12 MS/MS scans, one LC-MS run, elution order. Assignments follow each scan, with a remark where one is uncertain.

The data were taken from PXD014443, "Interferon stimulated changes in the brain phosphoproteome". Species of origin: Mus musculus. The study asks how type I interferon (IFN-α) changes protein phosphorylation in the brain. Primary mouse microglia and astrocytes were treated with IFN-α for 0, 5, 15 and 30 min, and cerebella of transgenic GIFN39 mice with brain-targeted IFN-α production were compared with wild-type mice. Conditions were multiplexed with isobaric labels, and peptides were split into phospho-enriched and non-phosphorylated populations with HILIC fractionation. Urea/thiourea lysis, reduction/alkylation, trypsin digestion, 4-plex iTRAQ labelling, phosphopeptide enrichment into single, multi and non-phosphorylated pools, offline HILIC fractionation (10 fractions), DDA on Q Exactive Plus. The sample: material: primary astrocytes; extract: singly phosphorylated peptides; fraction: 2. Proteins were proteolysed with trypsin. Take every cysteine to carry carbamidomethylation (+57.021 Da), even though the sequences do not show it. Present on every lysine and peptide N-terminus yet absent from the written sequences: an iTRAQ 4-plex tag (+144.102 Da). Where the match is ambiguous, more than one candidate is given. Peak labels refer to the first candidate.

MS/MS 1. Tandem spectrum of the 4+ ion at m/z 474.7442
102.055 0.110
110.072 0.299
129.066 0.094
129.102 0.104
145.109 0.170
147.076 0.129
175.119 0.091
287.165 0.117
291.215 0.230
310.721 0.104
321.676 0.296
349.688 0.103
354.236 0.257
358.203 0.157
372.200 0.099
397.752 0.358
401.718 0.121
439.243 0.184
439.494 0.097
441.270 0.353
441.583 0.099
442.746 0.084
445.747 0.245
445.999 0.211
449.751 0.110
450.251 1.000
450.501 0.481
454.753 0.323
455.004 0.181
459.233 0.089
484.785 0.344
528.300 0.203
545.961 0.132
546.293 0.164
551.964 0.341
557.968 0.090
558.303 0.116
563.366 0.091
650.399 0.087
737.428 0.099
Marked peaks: 291.22 -> y1 | 310.72 -> y3++ | 354.24 -> y4++ | 397.75 -> y5++ | 441.27 -> y6++ | 484.79 -> y7++ | 528.30 -> y8++ | 287.17 -> b4++ | 321.68 -> b5-H3PO4++ | 372.20 -> b6-H3PO4++ | 459.23 -> b8-H3PO4++ | 450.25 -> precursor-H3PO4++++ | 145.11 -> intact tag | 450.50 -> precursor-H3PO4++++ iso1
Suggested sequence: NRTGS(ph)TSSSSSGKK 90%

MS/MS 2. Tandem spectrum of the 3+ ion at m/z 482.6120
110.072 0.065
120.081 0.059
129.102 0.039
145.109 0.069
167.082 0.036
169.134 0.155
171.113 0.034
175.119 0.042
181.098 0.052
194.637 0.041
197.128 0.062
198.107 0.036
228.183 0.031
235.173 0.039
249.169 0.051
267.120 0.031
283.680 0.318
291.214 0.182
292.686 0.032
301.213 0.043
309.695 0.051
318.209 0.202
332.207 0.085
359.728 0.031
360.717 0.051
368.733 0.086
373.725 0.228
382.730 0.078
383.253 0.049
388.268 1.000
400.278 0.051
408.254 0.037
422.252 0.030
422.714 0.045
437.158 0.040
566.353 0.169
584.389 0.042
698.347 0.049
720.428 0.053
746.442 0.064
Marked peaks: 291.21 -> y1 | 388.27 -> y2 | 194.64 -> y2++ | 584.39 -> y4 | 301.21 -> b1 | 400.28 -> b2 | 249.17 -> b3++ | 383.25 -> b2-NH3 | 566.35 -> b4-H3PO4 | 283.68 -> b4-H3PO4++ | 332.21 -> b5-H3PO4++ | 382.73 -> b6-H3PO4++ | 422.71 -> b6-H2O++ | 169.13 -> int VP-CO | 197.13 -> int VP | 145.11 -> intact tag
Suggested sequence: RVPS(ph)PTPVPK 90%

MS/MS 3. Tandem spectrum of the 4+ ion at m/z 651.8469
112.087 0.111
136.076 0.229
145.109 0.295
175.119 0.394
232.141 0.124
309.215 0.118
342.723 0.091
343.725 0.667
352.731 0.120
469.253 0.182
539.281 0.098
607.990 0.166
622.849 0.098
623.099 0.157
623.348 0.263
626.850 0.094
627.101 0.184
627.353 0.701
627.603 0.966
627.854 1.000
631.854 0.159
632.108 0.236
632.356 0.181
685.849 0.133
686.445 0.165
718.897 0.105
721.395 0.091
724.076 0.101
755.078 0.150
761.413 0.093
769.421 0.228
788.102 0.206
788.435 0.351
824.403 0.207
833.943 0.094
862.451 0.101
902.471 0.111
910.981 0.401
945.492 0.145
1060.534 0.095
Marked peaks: 175.12 -> y1 | 824.40 -> y8 | 539.28 -> y10++ | 718.90 -> y12++ | 769.42 -> y13++ | 833.94 -> y14++ | 862.45 -> y15++ | 910.98 -> y16++ | 309.22 -> b3++ | 1060.53 -> y10-NH3 | 902.47 -> y16-NH3++ | 945.49 -> y17-H3PO4++ | 686.45 -> b4-H3PO4 | 343.73 -> b4-H3PO4++ | 627.35 -> precursor-H3PO4++++ | 112.09 -> imm R-NH3 | 136.08 -> imm Y | 145.11 -> intact tag | 627.60 -> precursor-H3PO4++++ iso1 | 627.85 -> precursor-H3PO4++++ iso2
Suggested sequence: VTKS(ph)PGETSKPRPFAGGGYR 90%

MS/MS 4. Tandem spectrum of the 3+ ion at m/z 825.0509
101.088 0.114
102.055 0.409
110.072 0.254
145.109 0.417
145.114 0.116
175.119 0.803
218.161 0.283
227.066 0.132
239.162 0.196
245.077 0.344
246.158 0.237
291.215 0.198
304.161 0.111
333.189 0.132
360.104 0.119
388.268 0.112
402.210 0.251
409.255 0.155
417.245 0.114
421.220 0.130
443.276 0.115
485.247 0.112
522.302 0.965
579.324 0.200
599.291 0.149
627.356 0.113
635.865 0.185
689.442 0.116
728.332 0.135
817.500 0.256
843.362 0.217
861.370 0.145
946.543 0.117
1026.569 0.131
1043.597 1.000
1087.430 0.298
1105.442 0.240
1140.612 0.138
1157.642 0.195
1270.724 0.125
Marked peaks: 175.12 -> y1 | 304.16 -> y2 | 417.25 -> y3 | 689.44 -> y4 | 817.50 -> y5 | 409.26 -> y5++ | 946.54 -> y6 | 1043.60 -> y7 | 522.30 -> y7++ | 1157.64 -> y8 | 579.32 -> y8++ | 1270.72 -> y9 | 635.87 -> y9++ | 246.16 -> b1 | 333.19 -> b2 | 1026.57 -> y7-NH3 | 1140.61 -> y8-NH3 | 627.36 -> y9-NH3++ | 402.21 -> b3-H3PO4 | 861.37 -> b7-H3PO4 | 1105.44 -> b9-H3PO4 | 218.16 -> a1 | 227.07 -> int ED-H2O | 245.08 -> int ED | 360.10 -> int DED | 102.06 -> imm E | 145.11 -> intact tag
Suggested sequence: TSS(ph)TNEDEDLNPEQKIER 75% / TSST(ph)NEDEDLNPEQKIER 15%
The doubt is over which residue is modified.

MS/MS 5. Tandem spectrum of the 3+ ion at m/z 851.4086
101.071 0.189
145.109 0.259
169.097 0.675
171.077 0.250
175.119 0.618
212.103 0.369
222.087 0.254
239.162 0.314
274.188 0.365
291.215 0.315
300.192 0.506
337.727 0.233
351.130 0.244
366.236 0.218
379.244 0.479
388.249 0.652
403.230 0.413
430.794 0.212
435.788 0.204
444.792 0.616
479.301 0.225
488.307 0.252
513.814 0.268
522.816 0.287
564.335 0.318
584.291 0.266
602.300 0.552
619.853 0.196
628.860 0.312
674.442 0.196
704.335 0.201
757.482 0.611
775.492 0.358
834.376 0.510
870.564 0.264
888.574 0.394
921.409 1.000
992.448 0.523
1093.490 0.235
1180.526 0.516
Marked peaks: 175.12 -> y1 | 274.19 -> y2 | 403.23 -> y3 | 834.38 -> y7 | 921.41 -> y8 | 992.45 -> y9 | 1093.49 -> y10 | 1180.53 -> y11 | 674.44 -> b4 | 337.73 -> b4++ | 775.49 -> b5 | 388.25 -> b5++ | 888.57 -> b6 | 444.79 -> b6++ | 488.31 -> b7++ | 757.48 -> b5-H2O | 379.24 -> b5-H2O++ | 870.56 -> b6-H2O | 435.79 -> b6-H2O++ | 479.30 -> b7-H2O++ | 522.82 -> b8-H3PO4++ | 101.07 -> imm Q | 145.11 -> intact tag
Suggested sequence: VKSATLSS(ph)TESTASGMQDEVR 65% / VKSATLS(ph)STESTASGMQDEVR 30%
The doubt is over which residue is modified.

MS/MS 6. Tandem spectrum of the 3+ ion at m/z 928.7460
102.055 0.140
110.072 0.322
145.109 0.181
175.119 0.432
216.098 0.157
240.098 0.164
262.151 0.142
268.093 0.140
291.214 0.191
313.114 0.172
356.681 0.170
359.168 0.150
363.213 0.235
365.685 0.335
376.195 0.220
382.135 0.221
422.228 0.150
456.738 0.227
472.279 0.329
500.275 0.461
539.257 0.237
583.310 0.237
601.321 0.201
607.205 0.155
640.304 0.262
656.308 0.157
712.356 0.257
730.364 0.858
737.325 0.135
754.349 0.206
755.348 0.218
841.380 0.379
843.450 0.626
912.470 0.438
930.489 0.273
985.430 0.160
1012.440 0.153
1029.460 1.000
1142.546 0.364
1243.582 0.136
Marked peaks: 175.12 -> y1 | 262.15 -> y2 | 376.20 -> y3 | 539.26 -> y4 | 640.30 -> y5 | 754.35 -> y6 | 841.38 -> y7 | 1029.46 -> y9 | 1142.55 -> y10 | 1243.58 -> y11 | 363.21 -> b2 | 500.28 -> b3 | 601.32 -> b4 | 730.36 -> b5 | 365.69 -> b5++ | 843.45 -> b6 | 422.23 -> b6++ | 930.49 -> b7 | 359.17 -> y3-NH3 | 737.33 -> y6-NH3 | 1012.44 -> y9-NH3 | 583.31 -> b4-H2O | 712.36 -> b5-H2O | 356.68 -> b5-H2O++ | 912.47 -> b7-H2O | 456.74 -> b7-H2O++ | 472.28 -> a3 | 216.10 -> int NT | 102.06 -> imm E | 110.07 -> imm H | 145.11 -> intact tag
Suggested sequence: AFHTEISSS(ph)ENNTLTSSNTYNSR 45% / AFHTEIS(ph)SSENNTLTSSNTYNSR 25% / AFHTEISS(ph)SENNTLTSSNTYNSR 25%
The doubt is over which residue is modified.

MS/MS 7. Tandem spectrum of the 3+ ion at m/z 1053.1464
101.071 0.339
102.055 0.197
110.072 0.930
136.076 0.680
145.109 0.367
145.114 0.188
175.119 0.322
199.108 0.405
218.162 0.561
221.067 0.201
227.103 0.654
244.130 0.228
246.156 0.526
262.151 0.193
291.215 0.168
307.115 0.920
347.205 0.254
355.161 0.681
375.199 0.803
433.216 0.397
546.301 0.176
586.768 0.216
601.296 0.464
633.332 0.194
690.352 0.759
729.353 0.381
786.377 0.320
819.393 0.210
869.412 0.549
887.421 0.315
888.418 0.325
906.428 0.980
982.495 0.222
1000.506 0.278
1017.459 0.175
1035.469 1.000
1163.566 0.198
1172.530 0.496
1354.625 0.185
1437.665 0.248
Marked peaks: 175.12 -> y1 | 262.15 -> y2 | 433.22 -> y4 | 546.30 -> y5 | 633.33 -> y6 | 690.35 -> y7 | 819.39 -> y8 | 906.43 -> y9 | 1035.47 -> y10 | 1172.53 -> y11 | 586.77 -> y11++ | 246.16 -> b1 | 375.20 -> b2 | 601.30 -> b4 | 729.35 -> b5 | 786.38 -> b6 | 887.42 -> b7 | 1000.51 -> b8 | 1163.57 -> b9 | 888.42 -> y9-H2O | 1017.46 -> y10-H2O | 1354.63 -> y13-H2O | 869.41 -> b7-H2O | 982.50 -> b8-H2O | 218.16 -> a1 | 347.21 -> a2 | 199.11 -> int EP-CO | 227.10 -> int EP | 355.16 -> int PEQ | 101.07 -> imm Q | 102.06 -> imm E | 110.07 -> imm H | 136.08 -> imm Y | 145.11 -> intact tag
Suggested sequence: TEPEQGTLYS(ph)PEQTSLHESEGSLGNSR 50% / TEPEQGTLYSPEQTS(ph)LHESEGSLGNSR 35% / TEPEQGTLYSPEQT(ph)SLHESEGSLGNSR 10%
The doubt is over which residue is modified.

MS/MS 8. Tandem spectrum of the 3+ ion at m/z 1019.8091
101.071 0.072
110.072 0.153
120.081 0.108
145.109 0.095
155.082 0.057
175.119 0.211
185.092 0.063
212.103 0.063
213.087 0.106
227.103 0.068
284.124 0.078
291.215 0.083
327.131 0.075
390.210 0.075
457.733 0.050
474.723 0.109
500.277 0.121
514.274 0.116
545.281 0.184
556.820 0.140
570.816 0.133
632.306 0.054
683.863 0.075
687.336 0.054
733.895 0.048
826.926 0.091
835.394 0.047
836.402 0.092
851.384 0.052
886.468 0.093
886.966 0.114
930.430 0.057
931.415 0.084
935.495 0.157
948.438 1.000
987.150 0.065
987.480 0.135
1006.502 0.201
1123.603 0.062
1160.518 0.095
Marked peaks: 175.12 -> y1 | 390.21 -> y3 | 851.38 -> y8 | 948.44 -> y9 | 474.72 -> y9++ | 1160.52 -> y11 | 545.28 -> b3 | 632.31 -> b4 | 930.43 -> y9-H2O | 931.42 -> y9-NH3 | 457.73 -> b7-H3PO4++ | 514.27 -> b8-H3PO4++ | 570.82 -> b9-H3PO4++ | 683.86 -> b11-H3PO4++ | 826.93 -> b15-H3PO4++ | 1006.50 -> b18-H3PO4++ | 987.15 -> precursor-H3PO4+++ | 155.08 -> int PG | 185.09 -> int PD-CO | 213.09 -> int PD | 227.10 -> int PE | 284.12 -> int PEG | 120.08 -> imm F | 145.11 -> intact tag | 987.48 -> precursor-H3PO4+++ iso1
Suggested sequence: REDSRGS(ph)LIPEGATGFPDPGSTSENTR 55% / REDS(ph)RGSLIPEGATGFPDPGSTSENTR 35%
The doubt is over which residue is modified.

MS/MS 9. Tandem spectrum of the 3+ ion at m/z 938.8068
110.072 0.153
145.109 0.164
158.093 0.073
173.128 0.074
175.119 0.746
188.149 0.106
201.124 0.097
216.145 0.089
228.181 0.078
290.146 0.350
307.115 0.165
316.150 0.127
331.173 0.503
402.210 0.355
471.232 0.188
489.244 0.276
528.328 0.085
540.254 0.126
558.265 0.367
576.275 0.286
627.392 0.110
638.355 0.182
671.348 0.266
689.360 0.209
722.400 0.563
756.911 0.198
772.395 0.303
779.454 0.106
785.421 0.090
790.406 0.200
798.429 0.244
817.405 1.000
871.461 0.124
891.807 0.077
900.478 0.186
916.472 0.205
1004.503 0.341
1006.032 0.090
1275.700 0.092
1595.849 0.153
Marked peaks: 175.12 -> y1 | 290.15 -> y2 | 817.41 -> y7 | 916.47 -> y8 | 1275.70 -> y10 | 638.36 -> y10++ | 722.40 -> y12++ | 216.15 -> b1 | 331.17 -> b2 | 402.21 -> b3 | 489.24 -> b4 | 576.28 -> b5 | 689.36 -> b6 | 790.41 -> b7 | 1004.50 -> b9 | 158.09 -> y1-NH3 | 756.91 -> y13-H3PO4++ | 471.23 -> b4-H2O | 558.27 -> b5-H2O | 671.35 -> b6-H2O | 772.40 -> b7-H2O | 871.46 -> b8-H2O | 188.15 -> a1 | 173.13 -> int SL-CO | 201.12 -> int SL | 316.15 -> int TVD | 528.33 -> int PASK | 627.39 -> int PASKV | 145.11 -> intact tag
Suggested sequence: ADASSLTVDVTS(ph)PASKVPTTVEDR 98%

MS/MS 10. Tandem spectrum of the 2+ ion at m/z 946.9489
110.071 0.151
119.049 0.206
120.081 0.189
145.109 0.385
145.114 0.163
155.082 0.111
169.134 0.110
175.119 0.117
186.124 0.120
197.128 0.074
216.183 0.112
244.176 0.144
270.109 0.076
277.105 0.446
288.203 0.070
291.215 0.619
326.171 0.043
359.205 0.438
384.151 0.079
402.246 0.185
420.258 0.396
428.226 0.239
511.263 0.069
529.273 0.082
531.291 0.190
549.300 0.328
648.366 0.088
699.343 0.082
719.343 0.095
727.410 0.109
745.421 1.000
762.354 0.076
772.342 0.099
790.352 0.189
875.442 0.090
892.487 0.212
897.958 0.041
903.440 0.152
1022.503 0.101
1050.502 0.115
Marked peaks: 291.22 -> y1 | 420.26 -> y2 | 549.30 -> y3 | 648.37 -> y4 | 745.42 -> y5 | 892.49 -> y6 | 244.18 -> b1 | 359.21 -> b2 | 402.25 -> y2-H2O | 531.29 -> y3-H2O | 727.41 -> y5-H2O | 428.23 -> b3-H3PO4 | 529.27 -> b4-H3PO4 | 790.35 -> b6-H3PO4 | 903.44 -> b7-H3PO4 | 1050.50 -> b8-H3PO4 | 216.18 -> a1 | 897.96 -> precursor-H3PO4++ | 169.13 -> int PV-CO | 197.13 -> int PV | 326.17 -> int PVE | 120.08 -> imm F | 145.11 -> intact tag
Suggested sequence: VDS(ph)TTCLFPVEEK 80% / VDST(ph)TCLFPVEEK 10% / VDSTT(ph)CLFPVEEK 5%
The doubt is over which residue is modified.

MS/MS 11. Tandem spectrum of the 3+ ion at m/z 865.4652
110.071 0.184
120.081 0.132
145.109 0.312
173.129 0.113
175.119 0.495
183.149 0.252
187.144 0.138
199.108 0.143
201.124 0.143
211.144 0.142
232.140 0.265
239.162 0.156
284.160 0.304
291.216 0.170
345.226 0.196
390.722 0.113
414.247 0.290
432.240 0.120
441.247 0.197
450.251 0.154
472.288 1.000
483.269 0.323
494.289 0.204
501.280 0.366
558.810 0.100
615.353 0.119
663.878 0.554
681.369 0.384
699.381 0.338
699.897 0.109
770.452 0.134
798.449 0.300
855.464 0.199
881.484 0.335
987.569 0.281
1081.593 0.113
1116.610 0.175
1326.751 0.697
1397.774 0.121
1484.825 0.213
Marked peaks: 175.12 -> y1 | 472.29 -> y4 | 987.57 -> y8 | 494.29 -> y8++ | 1116.61 -> y9 | 558.81 -> y9++ | 615.35 -> y10++ | 1326.75 -> y11 | 663.88 -> y11++ | 1397.77 -> y12 | 1484.83 -> y13 | 232.14 -> b1 | 345.23 -> b2 | 414.25 -> b3-H3PO4 | 501.28 -> b4-H3PO4 | 699.38 -> b6-H3PO4 | 798.45 -> b7-H3PO4 | 173.13 -> int TV-CO | 183.15 -> int PL-CO | 199.11 -> int PT | 201.12 -> int TV | 211.14 -> int PL | 145.11 -> intact tag
Suggested sequence: SLS(ph)SPTVTLSAPLEGAKDSPIR 50% / SLSS(ph)PTVTLSAPLEGAKDSPIR 40%
The doubt is over which residue is modified.

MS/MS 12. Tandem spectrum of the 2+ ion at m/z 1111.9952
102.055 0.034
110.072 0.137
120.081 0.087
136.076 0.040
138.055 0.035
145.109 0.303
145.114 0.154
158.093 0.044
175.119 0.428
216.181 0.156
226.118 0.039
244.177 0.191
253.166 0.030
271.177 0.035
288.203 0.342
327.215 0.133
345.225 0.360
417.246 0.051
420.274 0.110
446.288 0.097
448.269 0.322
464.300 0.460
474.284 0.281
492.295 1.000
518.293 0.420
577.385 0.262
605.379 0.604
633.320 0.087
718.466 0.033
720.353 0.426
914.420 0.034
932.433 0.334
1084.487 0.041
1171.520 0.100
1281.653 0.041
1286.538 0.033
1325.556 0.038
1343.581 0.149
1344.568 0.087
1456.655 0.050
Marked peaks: 175.12 -> y1 | 288.20 -> y2 | 417.25 -> y3 | 518.29 -> y4 | 633.32 -> y5 | 720.35 -> y6 | 932.43 -> y8 | 244.18 -> b1 | 345.23 -> b2 | 492.30 -> b3 | 605.38 -> b4 | 718.47 -> b5 | 158.09 -> y1-NH3 | 271.18 -> y2-NH3 | 914.42 -> y8-H2O | 327.22 -> b2-H2O | 474.28 -> b3-H2O | 216.18 -> a1 | 464.30 -> a3 | 577.39 -> a4 | 102.06 -> imm E | 120.08 -> imm F | 145.11 -> intact tag
Suggested sequence: VTFLIGDSM(ox)S(ph)PDSDTELR 60% / VTFLIGDS(ph)M(ox)SPDSDTELR 25%
The doubt is over which residue is modified.